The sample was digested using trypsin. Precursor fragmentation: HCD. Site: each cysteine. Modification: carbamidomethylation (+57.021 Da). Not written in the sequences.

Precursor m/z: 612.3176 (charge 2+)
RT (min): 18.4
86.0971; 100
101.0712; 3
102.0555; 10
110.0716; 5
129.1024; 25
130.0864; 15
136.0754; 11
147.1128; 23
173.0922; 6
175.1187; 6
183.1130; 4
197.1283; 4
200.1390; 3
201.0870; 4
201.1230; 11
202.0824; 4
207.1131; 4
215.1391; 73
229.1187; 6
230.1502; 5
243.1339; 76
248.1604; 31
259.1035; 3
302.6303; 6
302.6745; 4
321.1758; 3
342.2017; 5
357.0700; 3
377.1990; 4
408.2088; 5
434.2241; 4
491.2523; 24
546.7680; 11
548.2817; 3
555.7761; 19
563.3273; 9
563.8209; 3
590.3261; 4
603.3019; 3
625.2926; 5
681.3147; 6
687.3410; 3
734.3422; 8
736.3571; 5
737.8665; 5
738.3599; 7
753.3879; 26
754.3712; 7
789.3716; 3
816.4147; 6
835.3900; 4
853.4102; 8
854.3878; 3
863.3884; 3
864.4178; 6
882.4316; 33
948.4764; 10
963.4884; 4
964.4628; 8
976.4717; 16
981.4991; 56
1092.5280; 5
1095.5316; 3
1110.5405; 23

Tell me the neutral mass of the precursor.
That works out to 1222.621 Da: (m/z − 1.00728) × 2.

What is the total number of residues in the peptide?
It has 10 residues.

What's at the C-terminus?
K, that is, lysine.

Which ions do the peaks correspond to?
- 147.1128: y1+
- 248.1604: y2+
- 377.1990: y3+
- 434.2241: y4+
- 590.3261: y5+
- 753.3879: y6+
- 882.4316: y7+
- 981.4991: y8+
- 491.2523: y8++
- 1110.5405: y9+
- 555.7761: y9++
- 243.1339: b2+
- 342.2017: b3+
- 976.4717: b8+
- 129.1024: y1-H2O+
- 130.0864: y1-NH3+
- 230.1502: y2-H2O+
- 736.3571: y6-NH3+
- 864.4178: y7-H2O+
- 963.4884: y8-H2O+
- 1092.5280: y9-H2O+
- 546.7680: y9-H2O++
- 215.1391: a2+
- 948.4764: a8+
- 201.1230: int. EV-CO
- 229.1187: int. EV
- 548.2817: int. VEYR
- 86.0971: imm(L/I)
- 102.0555: imm(E)
- 136.0754: imm(Y)

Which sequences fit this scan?
IEVEYRGETK
Assignment confidence: 99%

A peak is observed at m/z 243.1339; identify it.
That's b2+ at m/z 243.1339, in other words the first 2 residues (IE), charge 1+.

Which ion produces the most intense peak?
At m/z 86.0971 the ion is imm(L/I), which denotes the immonium ion of leucine or isoleucine.

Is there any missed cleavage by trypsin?
The missed-cleavage count is 1, with no cut after R6.

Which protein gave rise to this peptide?
Heat shock 70 kDa protein 4 (EmuJ_001085100, A0A068YLP5), residues 103 to 112 (shared; other genes: 1).